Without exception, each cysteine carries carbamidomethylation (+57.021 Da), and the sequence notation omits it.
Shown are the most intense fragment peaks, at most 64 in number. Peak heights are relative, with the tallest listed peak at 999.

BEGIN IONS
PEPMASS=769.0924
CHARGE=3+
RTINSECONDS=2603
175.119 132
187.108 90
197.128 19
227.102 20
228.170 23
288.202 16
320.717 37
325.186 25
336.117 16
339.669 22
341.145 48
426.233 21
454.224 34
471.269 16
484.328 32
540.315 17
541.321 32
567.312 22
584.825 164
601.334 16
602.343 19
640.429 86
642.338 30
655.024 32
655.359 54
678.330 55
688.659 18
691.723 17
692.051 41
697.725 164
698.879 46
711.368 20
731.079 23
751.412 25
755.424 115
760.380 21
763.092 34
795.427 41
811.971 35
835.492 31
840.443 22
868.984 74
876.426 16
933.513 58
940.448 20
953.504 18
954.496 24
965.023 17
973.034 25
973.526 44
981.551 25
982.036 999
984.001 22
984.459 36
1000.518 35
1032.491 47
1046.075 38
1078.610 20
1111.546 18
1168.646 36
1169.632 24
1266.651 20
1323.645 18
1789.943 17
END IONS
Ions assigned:
y17^2: 982.036
y10^2: 584.825
y18^3: 697.725
y1: 175.119
y13^2: 755.424
a2: 187.108
y5: 640.429
y15^2: 868.984
y16^2: 933.513
y17^3 13C: 655.359
int(PEN): 341.145
y12^2: 698.879
y17-NH3^2: 973.526
y18^2: 1046.075
y5^2: 320.717
y10: 1168.646
y14^2: 811.971
p-H2O^3: 763.092
y4: 484.328
y17^3: 655.024
y7-NH3: 835.492
y11^2: 642.338
b3-H2O: 325.186
y17-H2O^2: 973.034
int(VK): 228.170
int(PENIL): 567.312
y11-NH3: 1266.651
int(PE): 227.102
Rank 1: DVKPENILIDTSQPDRPIVR
Estimated probability: 99%
Alternative assignments: none close
Chemical formula: C100H169N29O33
Monoisotopic mass: 2304.2438 Da
Intensity explained: 74%
Bonds covered: 12 of 19
Protein match: non-specific serine/threonine protein kinase (FRAAL5831, Q0RDK5)
Location: 158-177
Species: Frankia alni
Measured neutral mass: 2304.255 Da
Order not shown by the fragments: D1-V2, T11-D15, P17-V19

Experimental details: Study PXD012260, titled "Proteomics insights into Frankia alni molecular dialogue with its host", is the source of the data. The specimen is from Frankia alni ACN14a. Sample details: strain: ACN14a. Enzyme: trypsin. Instrument: Q Exactive.